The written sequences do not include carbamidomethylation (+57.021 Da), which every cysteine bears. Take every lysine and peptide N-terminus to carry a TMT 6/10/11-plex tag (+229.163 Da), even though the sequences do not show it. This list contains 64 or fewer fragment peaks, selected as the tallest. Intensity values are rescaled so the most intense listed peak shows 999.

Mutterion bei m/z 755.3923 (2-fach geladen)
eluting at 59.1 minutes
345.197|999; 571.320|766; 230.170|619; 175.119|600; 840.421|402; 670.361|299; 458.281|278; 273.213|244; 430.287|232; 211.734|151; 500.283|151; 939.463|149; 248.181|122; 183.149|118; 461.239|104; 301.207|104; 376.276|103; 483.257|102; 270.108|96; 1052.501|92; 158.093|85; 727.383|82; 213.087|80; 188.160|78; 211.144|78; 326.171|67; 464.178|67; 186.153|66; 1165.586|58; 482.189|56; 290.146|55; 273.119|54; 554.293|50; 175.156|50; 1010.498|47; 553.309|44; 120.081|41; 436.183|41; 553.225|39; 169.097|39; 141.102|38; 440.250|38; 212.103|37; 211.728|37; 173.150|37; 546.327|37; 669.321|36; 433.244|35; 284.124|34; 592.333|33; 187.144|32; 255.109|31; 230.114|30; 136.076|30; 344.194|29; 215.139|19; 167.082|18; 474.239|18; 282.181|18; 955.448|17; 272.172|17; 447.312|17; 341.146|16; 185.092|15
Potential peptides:
1. DLPDGPDAPIDR: 99%
PTMs: only the fixed ones
Chemical formula: C62[13C]4H105N16[15N]O23
Calculated monoisotopic mass: 1508.7674 Da
Mass error: +1.8 ppm
Protein's organism: Mus musculus
Precursor neutral mass: 1508.770 Da
Order not fixed by the main ion series: P6-D7, P9-I10
Annotated peaks:
  175.12 y1+
  290.15 y2+
  500.28 y4+
  571.32 y5+
  840.42 y8+
  955.45 y9+
  1052.50 y10+
  1165.59 y11+
  345.20 b1+
  458.28 b2+
  670.36 b4+
  727.38 b5+
  939.46 b7+
  1010.50 b8+
  158.09 y1-NH3+
  273.12 y2-NH3+
  483.26 y4-NH3+
  553.31 y5-H2O+
  554.29 y5-NH3+
  669.32 y6-NH3+
  430.29 a2+
  141.10 int AP-CO
  169.10 int AP
  183.15 int LP-CO
  185.09 int PD-CO
  211.14 int LP
  213.09 int PD
  270.11 int PDG
  282.18 int API
  284.12 int PDA
  326.17 int LPD
  341.15 int GPDA
  482.19 int PDGPD
  553.23 int PDGPDA
  230.17 whole tag

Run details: The sample was prepared from Mus musculus. Sample conditions: material: liver. The sample was digested using trypsin. The instrument was Q Exactive HF.